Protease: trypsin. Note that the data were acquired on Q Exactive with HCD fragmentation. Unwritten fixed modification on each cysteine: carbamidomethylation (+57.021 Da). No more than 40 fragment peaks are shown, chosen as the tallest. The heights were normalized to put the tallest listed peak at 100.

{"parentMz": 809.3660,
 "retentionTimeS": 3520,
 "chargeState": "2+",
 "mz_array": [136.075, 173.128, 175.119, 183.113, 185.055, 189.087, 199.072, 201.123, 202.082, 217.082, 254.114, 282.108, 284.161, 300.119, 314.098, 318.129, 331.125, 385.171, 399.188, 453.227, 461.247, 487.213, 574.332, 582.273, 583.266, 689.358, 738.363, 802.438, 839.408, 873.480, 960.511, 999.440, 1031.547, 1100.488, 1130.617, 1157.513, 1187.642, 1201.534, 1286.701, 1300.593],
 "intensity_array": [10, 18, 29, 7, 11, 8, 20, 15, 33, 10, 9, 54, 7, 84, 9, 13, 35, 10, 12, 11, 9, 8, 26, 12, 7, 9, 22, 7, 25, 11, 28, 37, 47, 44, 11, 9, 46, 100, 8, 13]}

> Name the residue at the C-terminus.
Arginine, R.

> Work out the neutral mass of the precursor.
A neutral mass of 1616.717 Da follows from (m/z − 1.00728) × 2.

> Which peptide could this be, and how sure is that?
DTTVTTCTGVEMFR
Reliability: 0.99

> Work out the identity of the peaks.
  1201.534 y10
  300.119 b3-H2O
  1100.488 y9
  999.440 y8
  175.119 y1
  839.408 y7
  738.363 y6
  199.072 b2-H2O
  173.128 int TV-CO
  201.123 int TV
  1300.593 y11
  318.129 b3
  399.188 b4-H2O
  582.273 y4
  453.227 y3
  217.082 b2
  189.087 a2
  183.113 int TV-H2O